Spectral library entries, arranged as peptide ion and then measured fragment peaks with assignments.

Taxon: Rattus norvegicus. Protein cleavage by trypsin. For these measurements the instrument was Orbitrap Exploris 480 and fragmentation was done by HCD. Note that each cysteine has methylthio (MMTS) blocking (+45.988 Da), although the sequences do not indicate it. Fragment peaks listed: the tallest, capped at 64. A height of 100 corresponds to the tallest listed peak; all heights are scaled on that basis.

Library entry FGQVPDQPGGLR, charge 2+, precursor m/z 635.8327
110.071 <5>
120.081 <11> immonium F
129.102 <8>
130.086 <4>
147.113 <10>
169.134 <5> internal VP-CO
173.128 <5>
175.119 <4> y1
181.061 <4>
183.113 <3>
186.087 <5> internal GQ
195.088 <3>
197.128 <4> internal VP
198.087 <5>
200.139 <4> internal QV-CO
201.123 <6>
204.134 <6>
205.097 <5> b2
216.098 <4>
217.064 <15>
222.124 <3>
226.119 <4> internal QP
228.133 <3> internal QV
245.058 <4>
260.197 <6>
262.086 <12>
277.154 <3>
286.140 <3>
305.158 <5> a3
332.194 <2>
333.156 <47> b3
376.222 <6>
387.202 <3>
404.230 <8> a4
420.222 <7> y8++
432.224 <6> b4
479.260 <3>
499.300 <7> y5
505.259 <10>
506.271 <3>
572.306 <8>
585.771 <11>
586.819 <10>
626.328 <5>
627.363 <17> y6
697.377 <4>
706.344 <4>
742.385 <4> y7
744.440 <4>
784.399 <9>
839.436 <100> y8
845.485 <5>
853.396 <4>
854.386 <6>
855.375 <3>
912.450 <4>
938.505 <10> y9
974.525 <4>
1005.479 <3>
1009.510 <23>
1069.471 <5>
1073.481 <5>
1075.576 <6>
1156.502 <5>
ID confidence: 99%

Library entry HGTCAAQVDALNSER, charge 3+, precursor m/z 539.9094
110.071 <11> immonium H
120.081 <7>
129.066 <9>
129.102 <13>
136.076 <8>
141.066 <17>
145.097 <24>
147.113 <15>
158.092 <9> y1-NH3
169.061 <23>
173.092 <27>
175.119 <15> y1
183.113 <9>
186.087 <100>
187.108 <7>
200.103 <8>
200.139 <11>
215.103 <10>
217.137 <10>
228.134 <7>
244.129 <12>
254.150 <15>
258.144 <9>
262.140 <8>
276.156 <10>
282.145 <6>
294.107 <19> b6++
299.171 <28> internal AQV
333.177 <8>
337.187 <32>
358.135 <9> b7++
369.137 <11>
391.192 <11> y3
420.209 <27>
426.162 <20>
445.132 <8> b4
488.217 <6>
505.236 <46> y4
507.250 <7> y9-H2O++
516.168 <53> b5
519.277 <25>
522.254 <16>
559.209 <7> a6
575.304 <12>
587.206 <52> b6
604.228 <12>
618.321 <36> y5
630.306 <10>
648.319 <72>
674.371 <18>
689.357 <44> y6
715.265 <59> b7
717.255 <7>
720.348 <7>
779.359 <78>
787.362 <7> y7-NH3
804.384 <91> y7
821.399 <9>
837.434 <16>
892.442 <51>
903.453 <36> y8
908.470 <31>
929.363 <7> b9
1000.399 <7> b10
ID confidence: 99%

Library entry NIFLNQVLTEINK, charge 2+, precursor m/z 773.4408
120.081 <24> immonium F
129.102 <12> y1-H2O
130.086 <10> y1-NH3
136.076 <28>
147.113 <20> y1
155.118 <17>
175.119 <15>
183.113 <11>
200.139 <46> a2
203.122 <32>
207.113 <26>
215.140 <12>
217.082 <11>
219.116 <72>
228.135 <30> b2
229.118 <13>
231.116 <29>
233.094 <13>
235.108 <31>
243.135 <11>
245.077 <20>
247.111 <51>
258.145 <11>
261.158 <10> y2
276.155 <15>
328.168 <12>
358.160 <13>
375.205 <16> b3
378.151 <59>
380.148 <11>
439.217 <23>
510.256 <16>
542.246 <24>
545.338 <13>
548.236 <16>
639.301 <17>
671.285 <12>
717.419 <15> y6
747.401 <17>
768.339 <19>
805.422 <22>
816.486 <10> y7
855.372 <71>
861.364 <23>
919.477 <18>
920.455 <36>
986.413 <61>
1032.575 <13>
1058.580 <25> y9
1067.513 <61>
1068.512 <100>
1089.467 <14>
1099.496 <18>
1166.586 <24>
1167.587 <52>
1171.664 <13> y10
1196.524 <11>
1197.527 <18>
1218.522 <19>
1297.643 <16>
1298.632 <52>
1300.655 <11>
1314.615 <11>
1318.742 <24> y11
ID confidence: 99%